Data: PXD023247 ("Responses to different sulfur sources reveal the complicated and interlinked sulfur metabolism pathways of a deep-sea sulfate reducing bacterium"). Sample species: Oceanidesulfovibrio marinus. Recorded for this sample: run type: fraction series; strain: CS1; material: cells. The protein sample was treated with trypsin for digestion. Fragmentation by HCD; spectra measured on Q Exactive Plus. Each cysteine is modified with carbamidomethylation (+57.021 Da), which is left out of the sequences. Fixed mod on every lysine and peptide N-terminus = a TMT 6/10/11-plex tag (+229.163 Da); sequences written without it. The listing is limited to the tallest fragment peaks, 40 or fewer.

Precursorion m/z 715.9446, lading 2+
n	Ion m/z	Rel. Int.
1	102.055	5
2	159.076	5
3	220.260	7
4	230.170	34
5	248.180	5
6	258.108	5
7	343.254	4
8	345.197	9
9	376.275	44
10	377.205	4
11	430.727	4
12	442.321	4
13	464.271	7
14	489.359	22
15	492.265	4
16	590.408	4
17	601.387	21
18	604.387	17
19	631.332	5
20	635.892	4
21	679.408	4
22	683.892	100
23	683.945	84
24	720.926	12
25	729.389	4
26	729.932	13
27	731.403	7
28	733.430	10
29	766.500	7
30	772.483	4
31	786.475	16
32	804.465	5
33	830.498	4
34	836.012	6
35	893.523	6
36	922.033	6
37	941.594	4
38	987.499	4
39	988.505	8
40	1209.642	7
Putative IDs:
1. M[Oxidation]LGLGLPAGK, 0.50
Observed mass: 1429.875 Da
Fragment matches:
683.945 p-CH4SO++
376.275 y1
230.170 tag ion
601.387 y4
766.500 b6-CH4SO
941.594 y8
377.205 b1
830.498 b6